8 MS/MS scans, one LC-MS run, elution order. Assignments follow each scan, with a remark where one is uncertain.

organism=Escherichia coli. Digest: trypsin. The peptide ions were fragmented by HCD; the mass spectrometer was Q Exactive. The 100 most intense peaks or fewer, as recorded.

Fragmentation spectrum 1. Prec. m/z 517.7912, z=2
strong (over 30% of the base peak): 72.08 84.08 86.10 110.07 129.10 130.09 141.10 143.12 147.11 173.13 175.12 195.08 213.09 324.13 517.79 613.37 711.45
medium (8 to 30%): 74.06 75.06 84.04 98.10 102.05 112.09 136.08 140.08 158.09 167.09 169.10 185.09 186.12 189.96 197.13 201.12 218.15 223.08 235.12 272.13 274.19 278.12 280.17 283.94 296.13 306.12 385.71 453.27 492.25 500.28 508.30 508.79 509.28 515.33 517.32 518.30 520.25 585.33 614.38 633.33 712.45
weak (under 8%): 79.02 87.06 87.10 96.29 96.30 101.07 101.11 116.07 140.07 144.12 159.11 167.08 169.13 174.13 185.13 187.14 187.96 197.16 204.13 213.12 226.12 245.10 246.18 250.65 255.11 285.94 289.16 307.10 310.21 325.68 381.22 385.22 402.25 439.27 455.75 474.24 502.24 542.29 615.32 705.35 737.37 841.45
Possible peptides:
1. EH[+57.0215]PVLLNR - 70%
Assigned peaks: 72.08 immonium V, 84.04 immonium E-H2O, 86.10 immonium L/I, 87.06 immonium N, 87.10 immonium L/I iso1, 102.05 a1+, 110.07 immonium H, 112.09 immonium R-NH3, 158.09 y1-NH3+, 175.12 y1+, 272.13 y2-NH3+, 289.16 y2+, 296.13 a2+, 306.12 b2-H2O+, 310.21 internal PVL, 324.13 b2+, 385.22 y3-NH3+, 402.25 y3+, 453.27 y7++, 492.25 a4+, 502.24 b4-H2O+, 508.79 prec-H2O++, 509.28 prec-H2O++ iso1, 515.33 y4+, 517.79 prec++, 520.25 b4+, 615.32 b5-H2O+, 633.33 b5+, 711.45 y6+, 712.45 y6+ iso1

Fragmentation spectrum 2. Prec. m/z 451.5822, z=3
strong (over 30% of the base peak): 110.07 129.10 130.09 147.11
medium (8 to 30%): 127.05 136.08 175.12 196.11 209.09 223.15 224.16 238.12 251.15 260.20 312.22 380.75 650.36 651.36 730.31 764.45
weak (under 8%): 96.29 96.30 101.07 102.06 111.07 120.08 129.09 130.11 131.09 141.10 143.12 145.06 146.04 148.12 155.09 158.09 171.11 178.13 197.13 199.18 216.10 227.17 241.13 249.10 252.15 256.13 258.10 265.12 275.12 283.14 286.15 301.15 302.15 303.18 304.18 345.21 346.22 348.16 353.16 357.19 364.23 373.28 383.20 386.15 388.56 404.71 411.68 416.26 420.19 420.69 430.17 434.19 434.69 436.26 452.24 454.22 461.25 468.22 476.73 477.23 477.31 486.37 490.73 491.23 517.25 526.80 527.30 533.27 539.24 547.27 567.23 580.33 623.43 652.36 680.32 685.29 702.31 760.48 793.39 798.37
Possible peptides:
1. [+57.0215]-DKYEHHLLLK - 55%
2. DK[+57.0215]YEHHLLLK - 15%
These differ only in where the modification sits.
Assigned peaks under the best match: 102.06 immonium E, 110.07 immonium H, 111.07 immonium H iso1, 129.10 y1-H2O+, 130.09 y1-NH3+, 130.11 y1-H2O+ iso1, 131.09 y1-NH3+ iso1, 136.08 immonium Y, 145.06 a1+, 147.11 y1+, 148.12 y1+ iso1, 260.20 y2+, 283.14 b2-H2O+, 301.15 b2+, 312.22 y5++, 364.23 internal HLL, 373.28 y3+, 380.75 y6++, 430.17 internal YEH, 434.19 b6++, 434.69 b6++ iso1, 436.26 y7-H2O++, 486.37 y4+, 490.73 b7++, 491.23 b7++ iso1, 517.25 internal EHHL, 526.80 y8++, 527.30 y8++ iso1, 547.27 b8++, 567.23 internal YEHH, 623.43 y5+, 730.31 b5+, 760.48 y6+

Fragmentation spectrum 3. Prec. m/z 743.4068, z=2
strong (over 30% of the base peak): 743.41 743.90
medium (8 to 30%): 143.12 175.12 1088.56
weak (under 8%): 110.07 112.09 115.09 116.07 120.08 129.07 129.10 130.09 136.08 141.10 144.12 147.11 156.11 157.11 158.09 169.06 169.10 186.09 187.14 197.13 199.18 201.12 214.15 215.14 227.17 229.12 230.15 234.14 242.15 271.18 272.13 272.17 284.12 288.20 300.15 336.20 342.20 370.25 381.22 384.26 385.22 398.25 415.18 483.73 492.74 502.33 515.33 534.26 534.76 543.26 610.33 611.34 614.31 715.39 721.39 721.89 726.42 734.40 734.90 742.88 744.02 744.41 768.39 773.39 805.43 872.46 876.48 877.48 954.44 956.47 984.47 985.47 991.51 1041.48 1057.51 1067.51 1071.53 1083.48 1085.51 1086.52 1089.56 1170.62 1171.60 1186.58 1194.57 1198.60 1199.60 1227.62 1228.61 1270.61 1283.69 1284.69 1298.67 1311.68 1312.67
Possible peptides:
1. [+57.0215]-IARPDASSETLIR - 70%
Assigned peaks: 112.09 immonium R-NH3, 143.12 a1+, 144.12 a1+ iso1, 157.11 y1-H2O+, 158.09 y1-NH3+, 175.12 y1+, 187.14 internal TL-CO, 197.13 internal TL-H2O, 199.18 internal LI-CO, 214.15 a2+, 215.14 internal TL, 227.17 internal LI, 242.15 b2+, 271.18 y2-NH3+, 284.12 internal PDA, 288.20 y2+, 370.25 a3+, 381.22 b3-NH3+, 384.26 y3-NH3+, 398.25 b3+, 483.73 b9-H2O++, 492.74 b9++, 502.33 y4+, 534.26 b10-H2O++, 534.76 b10-H2O++ iso1, 543.26 b10++, 610.33 b5+, 611.34 b5+ iso1, 614.31 y11-NH3++, 734.40 prec-H2O++, 734.90 prec-H2O++ iso1, 743.41 prec++, 743.90 prec++ iso1, 744.41 prec++ iso2, 768.39 b7+, 805.43 y7+, 876.48 y8+, 877.48 y8+ iso1, 956.47 a9+, 984.47 b9+, 985.47 b9+ iso1, 991.51 y9+, 1067.51 b10-H2O+, 1071.53 y10-NH3+, 1085.51 b10+, 1086.52 b10+ iso1, 1088.56 y10+, 1089.56 y10+ iso1, 1198.60 b11+, 1199.60 b11+ iso1, 1227.62 y11-NH3+, 1283.69 a12+, 1284.69 a12+ iso1, 1298.67 y12-NH3+, 1311.68 b12+, 1312.67 b12+ iso1

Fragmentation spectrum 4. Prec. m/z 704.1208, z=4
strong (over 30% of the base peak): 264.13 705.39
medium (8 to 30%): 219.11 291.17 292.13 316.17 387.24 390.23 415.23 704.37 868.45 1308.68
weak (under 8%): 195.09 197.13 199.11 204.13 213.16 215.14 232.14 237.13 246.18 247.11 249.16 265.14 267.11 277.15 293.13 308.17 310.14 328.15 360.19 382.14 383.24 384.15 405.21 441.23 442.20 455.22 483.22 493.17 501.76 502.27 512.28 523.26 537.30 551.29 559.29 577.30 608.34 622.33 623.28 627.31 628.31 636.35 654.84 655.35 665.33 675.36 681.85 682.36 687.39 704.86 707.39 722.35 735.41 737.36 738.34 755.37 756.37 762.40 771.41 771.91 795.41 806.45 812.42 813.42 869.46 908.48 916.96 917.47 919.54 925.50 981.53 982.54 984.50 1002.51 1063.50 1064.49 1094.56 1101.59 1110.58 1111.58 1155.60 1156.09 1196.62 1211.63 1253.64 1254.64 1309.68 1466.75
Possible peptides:
1. [+57.0215]-AYIVSQGHLIAHGTPTEILQDEHVK - 70%
Assigned peaks: 246.18 y2+, 264.13 a2+, 265.14 a2+ iso1, 292.13 b2+, 293.13 b2+ iso1, 308.17 internal GHL, 310.14 internal PTE-H2O, 328.15 internal PTE, 382.14 internal DEH, 383.24 y3+, 405.21 b3+, 441.23 internal PTEI, 512.28 y4+, 627.31 y5+, 628.31 y5+ iso1, 654.84 y11++, 655.35 y11++ iso1, 737.36 y6-H2O+, 738.34 y6-NH3+, 755.37 y6+, 756.37 y6+ iso1, 868.45 y7+, 869.46 y7+ iso1, 916.96 b17++, 917.47 b17++ iso1, 981.53 y8+, 982.54 y8+ iso1, 1110.58 y9+, 1111.58 y9+ iso1, 1155.60 y21++, 1156.09 y21++ iso1, 1196.62 y22-NH3++, 1211.63 y10+, 1308.68 y11+, 1309.68 y11+ iso1, 1466.75 y13+

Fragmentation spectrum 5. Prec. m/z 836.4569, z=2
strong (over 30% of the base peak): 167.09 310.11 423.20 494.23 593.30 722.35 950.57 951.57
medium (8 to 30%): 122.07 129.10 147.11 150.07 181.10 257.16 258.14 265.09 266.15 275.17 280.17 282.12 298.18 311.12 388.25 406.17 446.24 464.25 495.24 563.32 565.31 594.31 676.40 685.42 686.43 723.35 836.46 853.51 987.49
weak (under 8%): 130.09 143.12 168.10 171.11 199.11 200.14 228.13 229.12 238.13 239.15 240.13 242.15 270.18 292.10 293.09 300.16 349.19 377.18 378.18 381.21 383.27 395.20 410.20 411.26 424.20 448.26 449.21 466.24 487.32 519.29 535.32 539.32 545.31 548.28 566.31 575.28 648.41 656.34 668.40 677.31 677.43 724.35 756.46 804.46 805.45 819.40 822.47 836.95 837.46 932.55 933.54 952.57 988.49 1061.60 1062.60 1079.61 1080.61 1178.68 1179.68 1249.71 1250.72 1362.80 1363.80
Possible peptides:
1. [+57.0215]-HDLAVEPPAPTVLQK - 75%
2. H[+57.0215]DLAVEPPAPTVLQK - 15%
These differ only in where the modification sits.
Protein: Phosphopentomutase (deoB, P0A6K8)
Assigned peaks under the best match: 129.10 y1-H2O+, 130.09 y1-NH3+, 143.12 internal AV-CO, 147.11 y1+, 167.09 a1+, 168.10 a1+ iso1, 171.11 internal AV, 181.10 internal PT-H2O, 199.11 internal PT, 229.12 internal DL, 242.15 internal LQ, 257.16 y2-H2O+, 258.14 y2-NH3+, 266.15 internal PPA, 275.17 y2+, 280.17 internal PTV-H2O, 282.12 a2+, 292.10 b2-H2O+, 298.18 internal PTV, 300.16 internal DLA, 310.11 b2+, 311.12 b2+ iso1, 388.25 y3+, 395.20 a3+, 410.20 b7++, 411.26 internal PTVL, 423.20 b3+, 424.20 b3+ iso1, 464.25 internal PPAPT, 466.24 a4+, 487.32 y4+, 494.23 b4+, 495.24 b4+ iso1, 539.32 internal PTVLQ, 563.32 internal PPAPTV, 565.31 a5+, 566.31 a5+ iso1, 593.30 b5+, 594.31 b5+ iso1, 668.40 y6-NH3+, 685.42 y6+, 686.43 y6+ iso1, 722.35 b6+, 723.35 b6+ iso1, 724.35 b6+ iso2, 756.46 y7+, 819.40 b7+, 836.46 prec++, 836.95 prec++ iso1, 837.46 prec++ iso2, 853.51 y8+, 932.55 y9-H2O+, 933.54 y9-NH3+, 950.57 y9+, 951.57 y9+ iso1, 952.57 y9+ iso2, 987.49 b9+, 988.49 b9+ iso1, 1061.60 y10-H2O+, 1062.60 y10-H2O+ iso1, 1079.61 y10+, 1080.61 y10+ iso1, 1178.68 y11+, 1179.68 y11+ iso1, 1249.71 y12+, 1250.72 y12+ iso1, 1362.80 y13+, 1363.80 y13+ iso1

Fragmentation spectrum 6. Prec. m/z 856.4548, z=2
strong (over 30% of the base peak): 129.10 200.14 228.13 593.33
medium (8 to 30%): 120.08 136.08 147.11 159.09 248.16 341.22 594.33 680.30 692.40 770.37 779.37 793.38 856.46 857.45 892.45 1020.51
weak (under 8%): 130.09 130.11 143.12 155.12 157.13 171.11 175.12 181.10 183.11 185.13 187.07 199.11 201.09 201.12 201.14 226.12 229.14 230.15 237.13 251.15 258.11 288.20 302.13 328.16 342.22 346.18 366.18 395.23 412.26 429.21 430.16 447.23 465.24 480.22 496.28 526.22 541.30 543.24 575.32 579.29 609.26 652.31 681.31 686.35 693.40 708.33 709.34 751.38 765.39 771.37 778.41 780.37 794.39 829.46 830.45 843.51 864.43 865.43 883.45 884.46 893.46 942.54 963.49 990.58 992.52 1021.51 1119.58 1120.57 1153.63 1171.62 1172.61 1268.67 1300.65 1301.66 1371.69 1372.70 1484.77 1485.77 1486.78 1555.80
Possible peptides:
1. [+57.0215]-VALAENDLHVPTFTK - 90%
Protein: NADH-quinone oxidoreductase subunit C/D (nuoC, Q8XCW9)
Assigned peaks: 120.08 immonium F, 129.10 a1+, 130.09 y1-NH3+, 130.11 a1+ iso1, 147.11 y1+, 157.13 internal AL-CO, 171.11 internal PT-CO, 181.10 internal PT-H2O, 185.13 internal AL, 199.11 internal PT, 200.14 a2+, 201.09 internal AE, 201.14 a2+ iso1, 228.13 b2+, 229.14 b2+ iso1, 230.15 y2-H2O+, 237.13 internal HV, 248.16 y2+, 251.15 internal LH, 328.16 internal PTF-H2O, 341.22 b3+, 342.22 b3+ iso1, 346.18 internal PTF, 366.18 internal DLH, 395.23 y3+, 412.26 b4+, 430.16 internal AEND, 447.23 internal PTFT, 465.24 internal DLHV, 480.22 internal NDLH, 496.28 y4+, 541.30 b5+, 575.32 y5-H2O+, 593.33 y5+, 594.33 y5+ iso1, 686.35 y12++, 692.40 y6+, 693.40 y6+ iso1, 770.37 b7+, 771.37 b7+ iso1, 778.41 y14++, 829.46 y7+, 883.45 b8+, 884.46 b8+ iso1, 942.54 y8+, 992.52 a9+, 1020.51 b9+, 1021.51 b9+ iso1, 1119.58 b10+, 1120.57 b10+ iso1, 1171.62 y10+, 1300.65 y11+, 1301.66 y11+ iso1, 1371.69 y12+, 1372.70 y12+ iso1, 1484.77 y13+, 1485.77 y13+ iso1, 1486.78 y13+ iso2, 1555.80 y14+

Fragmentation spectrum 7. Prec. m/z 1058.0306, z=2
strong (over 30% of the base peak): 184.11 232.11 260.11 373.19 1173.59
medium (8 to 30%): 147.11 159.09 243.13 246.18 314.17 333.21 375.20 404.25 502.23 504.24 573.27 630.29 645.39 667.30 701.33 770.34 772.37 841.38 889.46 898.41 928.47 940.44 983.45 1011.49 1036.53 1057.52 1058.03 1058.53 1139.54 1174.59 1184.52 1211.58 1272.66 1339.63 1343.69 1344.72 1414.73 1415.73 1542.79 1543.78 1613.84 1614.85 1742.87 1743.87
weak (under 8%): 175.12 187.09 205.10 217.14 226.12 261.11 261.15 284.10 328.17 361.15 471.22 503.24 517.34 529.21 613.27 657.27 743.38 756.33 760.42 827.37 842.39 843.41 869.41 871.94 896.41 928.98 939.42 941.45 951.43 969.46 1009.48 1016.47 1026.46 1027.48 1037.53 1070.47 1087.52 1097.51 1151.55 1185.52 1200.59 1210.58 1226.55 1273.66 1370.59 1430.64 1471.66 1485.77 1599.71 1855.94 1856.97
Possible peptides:
1. [+57.0215]-AMIEAGAAAVHFEDQLASVK - 75%
Assigned peaks: 147.11 y1+, 232.11 a2+, 243.13 internal IE, 246.18 y2+, 260.11 b2+, 261.11 b2+ iso1, 314.17 internal IEA, 333.21 y3+, 373.19 b3+, 404.25 y4+, 502.23 b4+, 503.24 b4+ iso1, 517.34 y5+, 529.21 internal HFED, 573.27 b5+, 630.29 b6+, 645.39 y6+, 701.33 b7+, 743.38 y14++, 760.42 y7+, 772.37 b8+, 843.41 b9+, 871.94 y17++, 889.46 y8+, 928.47 y18++, 1036.53 y9+, 1037.53 y9+ iso1, 1058.03 prec++, 1058.53 prec++ iso1, 1173.59 y10+, 1174.59 y10+ iso1, 1272.66 y11+, 1273.66 y11+ iso1, 1343.69 y12+, 1414.73 y13+, 1415.73 y13+ iso1, 1485.77 y14+, 1542.79 y15+, 1613.84 y16+, 1614.85 y16+ iso1, 1742.87 y17+, 1743.87 y17+ iso1, 1855.94 y18+

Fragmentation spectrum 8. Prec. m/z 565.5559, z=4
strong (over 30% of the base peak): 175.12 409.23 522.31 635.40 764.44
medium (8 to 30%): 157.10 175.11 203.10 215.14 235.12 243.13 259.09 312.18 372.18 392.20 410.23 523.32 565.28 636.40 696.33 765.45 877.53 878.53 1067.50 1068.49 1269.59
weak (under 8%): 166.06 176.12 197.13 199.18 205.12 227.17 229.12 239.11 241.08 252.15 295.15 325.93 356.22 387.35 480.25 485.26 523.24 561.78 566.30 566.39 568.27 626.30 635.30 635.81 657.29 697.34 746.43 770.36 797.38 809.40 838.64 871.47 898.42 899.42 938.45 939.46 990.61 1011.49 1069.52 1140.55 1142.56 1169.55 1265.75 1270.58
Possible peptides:
1. TTN[+0.9840]THTLQIEEILELLPHR - 90%
Protein: 3-hydroxyacyl-[acyl-carrier-protein] dehydratase FabZ (fabZ, P0A6Q8)
Assigned peaks: 175.11 a2+, 175.12 y1+, 176.12 y1+ iso1, 197.13 internal TL-H2O, 199.18 internal IL-CO, 203.10 b2+, 205.12 y3++, 215.14 internal TL, 227.17 internal IL, 235.12 internal PH, 239.11 internal TH, 241.08 internal EE-H2O, 243.13 internal IE, 259.09 internal EE, 295.15 y2-NH3+, 312.18 y2+, 356.22 internal EIL, 372.18 internal IEE, 392.20 y3-NH3+, 409.23 y3+, 410.23 y3+ iso1, 485.26 internal IEEI, 522.31 y4+, 523.32 y4+ iso1, 561.78 b10-H2O++, 626.30 b11-H2O++, 635.30 b11++, 635.40 y5+, 635.81 b11++ iso1, 636.40 y5+ iso1, 657.29 b6+, 746.43 y6-H2O+, 764.44 y6+, 765.45 y6+ iso1, 770.36 b7+, 877.53 y7+, 878.53 y7+ iso1, 898.42 b8+, 899.42 b8+ iso1, 990.61 y8+, 1140.55 b10+, 1269.59 b11+, 1270.58 b11+ iso1